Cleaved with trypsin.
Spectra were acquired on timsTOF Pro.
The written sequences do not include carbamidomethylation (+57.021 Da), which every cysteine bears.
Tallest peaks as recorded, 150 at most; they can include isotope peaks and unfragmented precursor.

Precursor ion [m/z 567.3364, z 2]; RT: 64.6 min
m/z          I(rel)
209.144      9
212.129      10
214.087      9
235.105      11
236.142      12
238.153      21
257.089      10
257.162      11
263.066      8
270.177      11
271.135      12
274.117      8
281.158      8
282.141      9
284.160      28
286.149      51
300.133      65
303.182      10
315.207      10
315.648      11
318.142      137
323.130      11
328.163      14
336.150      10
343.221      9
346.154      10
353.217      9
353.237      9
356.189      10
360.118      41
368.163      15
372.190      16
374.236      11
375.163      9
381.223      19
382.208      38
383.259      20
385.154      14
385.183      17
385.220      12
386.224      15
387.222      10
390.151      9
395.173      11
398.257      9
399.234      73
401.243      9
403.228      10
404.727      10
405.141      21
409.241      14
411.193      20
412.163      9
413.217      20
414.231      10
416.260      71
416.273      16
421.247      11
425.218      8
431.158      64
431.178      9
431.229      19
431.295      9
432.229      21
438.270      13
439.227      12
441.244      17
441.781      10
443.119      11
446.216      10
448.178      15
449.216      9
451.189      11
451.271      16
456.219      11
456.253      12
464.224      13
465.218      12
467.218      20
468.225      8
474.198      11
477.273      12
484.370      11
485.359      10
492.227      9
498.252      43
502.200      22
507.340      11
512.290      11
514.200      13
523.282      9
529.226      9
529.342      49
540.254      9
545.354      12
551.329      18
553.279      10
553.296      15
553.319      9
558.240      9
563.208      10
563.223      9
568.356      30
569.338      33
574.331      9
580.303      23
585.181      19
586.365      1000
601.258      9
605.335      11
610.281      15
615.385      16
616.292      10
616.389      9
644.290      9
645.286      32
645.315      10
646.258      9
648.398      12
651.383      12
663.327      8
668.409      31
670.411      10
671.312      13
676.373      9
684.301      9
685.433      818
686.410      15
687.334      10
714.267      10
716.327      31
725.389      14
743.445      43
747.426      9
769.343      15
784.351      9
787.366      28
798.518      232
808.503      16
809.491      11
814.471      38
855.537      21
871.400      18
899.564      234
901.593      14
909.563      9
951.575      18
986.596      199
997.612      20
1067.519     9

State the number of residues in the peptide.
10 residues long.

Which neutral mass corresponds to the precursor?
In daltons, 1132.658, from (m/z − 1.00728) × 2.

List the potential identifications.
1) FSTLVGIIQR [99%]

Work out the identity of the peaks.
416.260  y(3)
529.342  y(4)
586.365  y(5)
685.433  y(6)
343.221  y(6)++
798.518  y(7)
899.564  y(8)
986.596  y(9)
235.105  b(2)
336.150  b(3)
286.149  y(2)-NH3
399.234  y(3)-NH3
569.338  y(5)-NH3
668.409  y(6)-NH3
318.142  b(3)-H2O
431.229  b(4)-H2O

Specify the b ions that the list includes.
b2 and b3.